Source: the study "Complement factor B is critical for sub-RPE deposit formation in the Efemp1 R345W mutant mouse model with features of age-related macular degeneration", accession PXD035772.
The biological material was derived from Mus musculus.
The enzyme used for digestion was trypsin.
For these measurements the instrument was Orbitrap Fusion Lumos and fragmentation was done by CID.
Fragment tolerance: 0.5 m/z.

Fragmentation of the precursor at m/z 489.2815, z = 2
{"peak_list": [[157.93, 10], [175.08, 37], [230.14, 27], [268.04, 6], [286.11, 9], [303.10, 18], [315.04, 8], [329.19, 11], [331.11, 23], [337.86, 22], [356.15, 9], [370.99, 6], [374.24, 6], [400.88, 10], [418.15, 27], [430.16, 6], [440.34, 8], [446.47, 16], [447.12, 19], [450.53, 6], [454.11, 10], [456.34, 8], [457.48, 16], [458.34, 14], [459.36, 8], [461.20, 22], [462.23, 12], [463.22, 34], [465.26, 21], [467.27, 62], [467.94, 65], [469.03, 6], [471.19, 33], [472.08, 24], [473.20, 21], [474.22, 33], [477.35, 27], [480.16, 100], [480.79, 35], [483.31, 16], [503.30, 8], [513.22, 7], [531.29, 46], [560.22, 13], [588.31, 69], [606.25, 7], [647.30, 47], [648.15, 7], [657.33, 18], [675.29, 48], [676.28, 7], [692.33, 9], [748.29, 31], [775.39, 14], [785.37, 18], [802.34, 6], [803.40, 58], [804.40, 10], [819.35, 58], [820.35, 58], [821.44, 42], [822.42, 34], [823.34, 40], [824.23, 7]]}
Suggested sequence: [+229.1629]-TSLGSQR
Chance of being right: 0.99
Not ruled out: n/a
Modifications: a TMT 6/10/11-plex tag on the N-terminus | Molecular formula: C37[13C]4H73N12[15N]O14 | Species: Mus musculus | Measured neutral mass: 976.548 Da | Stretches of unproven order: none
Peak labels: 175.08 -> y1; 286.11 -> y2-NH3; 303.10 -> y2; 331.11 -> b1; 418.15 -> b2; 430.16 -> y4-NH3; 447.12 -> y4; 480.16 -> p-H2O++; 503.30 -> a3; 513.22 -> b3-H2O; 531.29 -> b3; 560.22 -> y5; 588.31 -> b4; 647.30 -> y6; 648.15 -> y6 isotope; 657.33 -> b5-H2O; 675.29 -> b5; 676.28 -> b5 isotope; 775.39 -> a6; 785.37 -> b6-H2O; 803.40 -> b6; 804.40 -> b6 isotope